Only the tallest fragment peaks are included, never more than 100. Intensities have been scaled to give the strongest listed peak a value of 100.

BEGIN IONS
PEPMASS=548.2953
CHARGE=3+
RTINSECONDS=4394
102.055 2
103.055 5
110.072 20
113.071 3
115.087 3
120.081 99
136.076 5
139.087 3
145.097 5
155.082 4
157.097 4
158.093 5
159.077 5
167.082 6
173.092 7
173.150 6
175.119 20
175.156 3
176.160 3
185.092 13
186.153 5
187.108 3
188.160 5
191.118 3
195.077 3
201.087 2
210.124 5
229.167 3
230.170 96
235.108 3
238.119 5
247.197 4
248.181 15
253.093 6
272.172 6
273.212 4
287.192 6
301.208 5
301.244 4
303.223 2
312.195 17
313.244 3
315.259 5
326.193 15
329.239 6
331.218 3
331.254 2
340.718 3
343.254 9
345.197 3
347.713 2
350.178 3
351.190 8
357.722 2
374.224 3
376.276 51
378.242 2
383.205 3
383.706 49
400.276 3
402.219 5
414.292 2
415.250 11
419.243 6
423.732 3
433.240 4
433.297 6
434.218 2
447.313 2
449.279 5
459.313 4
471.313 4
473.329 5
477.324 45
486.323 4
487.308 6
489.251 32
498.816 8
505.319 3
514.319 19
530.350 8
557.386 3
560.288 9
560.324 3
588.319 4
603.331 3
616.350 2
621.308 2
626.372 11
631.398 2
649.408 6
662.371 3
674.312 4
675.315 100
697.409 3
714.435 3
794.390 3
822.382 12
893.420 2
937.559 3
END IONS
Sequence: [+229.1629]-GSDADFATTATK[+229.1629] - near certain
PTMs: a TMT 6/10/11-plex tag on the N-terminus and a TMT 6/10/11-plex tag on K12
Error: +1.5 ppm
Share of listed intensity explained: 50%
Backbone bonds with an ion: 10 of 11
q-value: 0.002
Source protein: PPM-type phosphatase domain-containing protein (EMIHUDRAFT_436621, R1E4Z4)
Taxon: Emiliania huxleyi
Neutral mass: 1641.864 Da
Peaks accounted for: b5 (675.315), imm(F) (120.081), whole tag (230.170), y1 (376.276), y2 (477.324), b3 (489.251), b6 (822.382), b4 (560.288), y3-H2O (530.350), y4 (649.408), b1 (287.192), y2-H2O (459.313), a6 (794.390), b2 (374.224), b7 (893.420), y4-H2O (631.398)

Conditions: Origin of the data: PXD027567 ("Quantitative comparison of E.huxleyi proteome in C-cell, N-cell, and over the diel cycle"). The biological material was derived from Emiliania huxleyi. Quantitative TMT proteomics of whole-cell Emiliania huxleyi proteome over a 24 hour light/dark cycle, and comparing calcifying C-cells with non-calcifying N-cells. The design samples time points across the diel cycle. Cleavage enzyme: trypsin. The instrument was Q Exactive HF, and the fragmentation method was HCD.